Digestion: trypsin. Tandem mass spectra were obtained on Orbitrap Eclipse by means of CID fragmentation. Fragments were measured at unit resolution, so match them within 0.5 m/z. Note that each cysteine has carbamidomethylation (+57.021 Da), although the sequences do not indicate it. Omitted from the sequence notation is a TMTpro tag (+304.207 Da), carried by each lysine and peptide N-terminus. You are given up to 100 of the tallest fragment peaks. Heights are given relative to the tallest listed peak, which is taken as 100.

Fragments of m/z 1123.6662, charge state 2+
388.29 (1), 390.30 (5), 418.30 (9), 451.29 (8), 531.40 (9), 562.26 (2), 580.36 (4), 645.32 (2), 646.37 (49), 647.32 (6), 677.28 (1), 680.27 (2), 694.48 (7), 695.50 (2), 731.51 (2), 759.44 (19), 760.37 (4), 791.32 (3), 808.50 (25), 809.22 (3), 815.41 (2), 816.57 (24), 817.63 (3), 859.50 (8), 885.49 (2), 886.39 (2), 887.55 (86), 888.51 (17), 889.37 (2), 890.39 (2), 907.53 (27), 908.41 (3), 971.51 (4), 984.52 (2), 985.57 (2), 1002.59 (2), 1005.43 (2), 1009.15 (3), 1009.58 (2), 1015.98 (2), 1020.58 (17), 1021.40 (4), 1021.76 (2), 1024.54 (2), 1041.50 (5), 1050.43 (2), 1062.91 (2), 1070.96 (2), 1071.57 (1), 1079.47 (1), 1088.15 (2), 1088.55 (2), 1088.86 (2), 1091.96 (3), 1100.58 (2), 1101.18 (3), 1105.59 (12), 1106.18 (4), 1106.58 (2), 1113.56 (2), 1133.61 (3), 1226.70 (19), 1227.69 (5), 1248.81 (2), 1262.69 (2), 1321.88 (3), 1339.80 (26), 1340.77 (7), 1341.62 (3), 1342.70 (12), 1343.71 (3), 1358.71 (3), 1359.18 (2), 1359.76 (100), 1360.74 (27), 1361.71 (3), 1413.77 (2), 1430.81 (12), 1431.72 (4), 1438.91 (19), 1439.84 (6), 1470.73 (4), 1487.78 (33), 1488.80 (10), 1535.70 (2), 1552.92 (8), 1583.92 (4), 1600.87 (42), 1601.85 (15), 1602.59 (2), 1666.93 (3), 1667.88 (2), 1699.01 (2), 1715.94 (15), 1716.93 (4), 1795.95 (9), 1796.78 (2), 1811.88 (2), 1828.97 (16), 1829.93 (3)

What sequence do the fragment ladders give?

Precursor m/z 1123.6662, charge 2+, neutral mass 2245.318 Da.

Beginning at water plus a proton (19.018), read the y ions from the C-terminus:
y1 451.29: +432.27 = K(+304.21)
y2 580.36: +129.07 = E
y3 694.48: +114.12 = N
y4 808.50: +114.02 = N
y5 907.53: +99.03 = V
y6 1020.58: +113.05 = L/I
y7 1133.61: +113.03 = L/I
y8 1262.69: +129.08 = E
y9 1359.76: +97.07 = P
y10 1430.81: +71.05 = A
y11 1487.78: +56.97 = G
y12 1600.87: +113.09 = L/I
y13 1715.94: +115.07 = D
y14 1828.97: +113.03 = L/I
Remainder from the last y ion to MH+: 417.36 = L/I with the terminal +304.21

b ladder (N-terminus first), start = proton (1.007):
b1 418.30: +417.29 = L/I with the terminal +304.21
b2 531.40: +113.10 = L/I
b3 646.37: +114.97 = D
b4 759.44: +113.07 = L/I
b5 816.57: +57.13 = G
b6 887.55: +70.98 = A
b ion 1226.70: +339.15 = an open gap
b ion 1339.80: +113.10 = L/I
b ion 1438.91: +99.11 = V
b ion 1552.92: +114.01 = N
b ion 1666.93: +114.01 = N
b ion 1795.95: +129.02 = E
Spacing between the final b ion and MH+ minus water: 432.36 = K(+304.21)

The peptide LLDLGAPEIIVNNEK is the match, with a theoretical mass of 2245.318 Da. The steps do not tell L from I, so the letters chosen there are not shown by the ladders.

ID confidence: high
Explained peaks: {"y9": 1359.76, "b6": 887.55, "b3": 646.37, "y12": 1600.87, "y11": 1487.78, "y9 M+1": 1360.74, "y5": 907.53, "b10": 1339.80, "y4": 808.50, "b5": 816.57, "b9": 1226.70, "b11": 1438.91, "b4": 759.44, "y6": 1020.58, "b6 M+1": 888.51, "y14": 1828.97, "y13": 1715.94, "y12 M+1": 1601.85, "y10": 1430.81, "y9-NH3": 1342.70, "y11 M+1": 1488.80, "b1": 418.30, "b2": 531.40, "b14": 1795.95, "y1": 451.29, "b12": 1552.92, "a6": 859.50, "b10 M+1": 1340.77, "y3": 694.48, "b3 M+1": 647.32, "b11 M+1": 1439.84, "b9 M+1": 1227.69, "a1": 390.30, "y12-NH3": 1583.92, "y11-NH3": 1470.73, "y13 M+1": 1716.93, "y6 M+1": 1021.40, "b4 M+1": 760.37, "y2": 580.36, "y10 M+1": 1431.72, "b5 M+1": 817.63, "y5 M+1": 908.41, "y7": 1133.61, "b13": 1666.93, "y9-NH3 M+1": 1343.71, "y4-NH3": 791.32, "y14 M+1": 1829.93, "b10-H2O": 1321.88, "y8": 1262.69, "y6-H2O": 1002.59, "y3 M+1": 695.50, "b14 M+1": 1796.78, "b13 M+1": 1667.88}